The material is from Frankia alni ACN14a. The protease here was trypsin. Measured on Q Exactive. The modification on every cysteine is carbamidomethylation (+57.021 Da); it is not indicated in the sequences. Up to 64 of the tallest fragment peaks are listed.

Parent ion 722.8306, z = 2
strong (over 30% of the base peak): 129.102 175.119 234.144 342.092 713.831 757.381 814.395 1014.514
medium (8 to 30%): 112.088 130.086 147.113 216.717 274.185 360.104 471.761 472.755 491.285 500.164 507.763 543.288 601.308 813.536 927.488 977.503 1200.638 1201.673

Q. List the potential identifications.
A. EDDASIGHEASVSK (99%)

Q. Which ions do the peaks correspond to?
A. y8 = 814.395 | y2 = 234.144 | b3-H2O = 342.092 | y1-H2O = 129.102 | precursor-H2O^2 = 713.831 | y10 = 1014.514 | y7 = 757.381 | b3 = 360.104 | y1 = 147.113 | y1-NH3 = 130.086 | y9 = 927.488 | b5-H2O = 500.164 | y10^2 = 507.763 | y11^2 = 543.288 | y5 = 491.285

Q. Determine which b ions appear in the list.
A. b3.

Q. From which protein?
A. Transport protein associated with Fe-S cluster assembly (sufB, Q0RH29), residues 401 to 414.